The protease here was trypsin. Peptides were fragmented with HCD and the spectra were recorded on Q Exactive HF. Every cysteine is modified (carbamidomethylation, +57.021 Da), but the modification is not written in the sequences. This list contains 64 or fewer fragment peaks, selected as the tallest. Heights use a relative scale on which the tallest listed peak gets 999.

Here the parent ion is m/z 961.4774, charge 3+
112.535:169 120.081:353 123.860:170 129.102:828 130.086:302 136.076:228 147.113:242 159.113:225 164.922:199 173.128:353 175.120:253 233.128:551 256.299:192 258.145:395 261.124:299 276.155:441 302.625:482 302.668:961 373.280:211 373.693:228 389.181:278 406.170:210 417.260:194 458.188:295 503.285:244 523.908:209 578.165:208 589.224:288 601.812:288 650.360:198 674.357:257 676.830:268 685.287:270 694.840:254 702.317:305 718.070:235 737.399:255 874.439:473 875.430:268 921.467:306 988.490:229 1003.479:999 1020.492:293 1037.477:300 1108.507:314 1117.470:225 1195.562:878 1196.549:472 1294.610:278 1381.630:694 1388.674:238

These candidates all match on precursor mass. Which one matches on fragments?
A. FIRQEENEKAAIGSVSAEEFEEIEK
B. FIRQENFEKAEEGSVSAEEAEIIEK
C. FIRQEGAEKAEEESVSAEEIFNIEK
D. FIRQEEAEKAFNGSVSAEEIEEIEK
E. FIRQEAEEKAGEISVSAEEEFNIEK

Result: E, FIRQEAEEKAGEISVSAEEEFNIEK.

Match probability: 99%
Fragment annotation: 120.081: F immonium, 129.102: y1-H2O, 130.086: y1-NH3, 147.113: y1, 258.145: y2-H2O, 276.155: y2, 417.260: b3, 458.188: int(QEAE), 503.285: y4, 601.812: b10++, 650.360: y5, 674.357: b5, 694.840: b12++, 874.439: b7, 1003.479: b8, 1037.477: y8, 1108.507: y9, 1195.562: y10, 1294.610: y11, 1381.630: y12, 1388.674: b12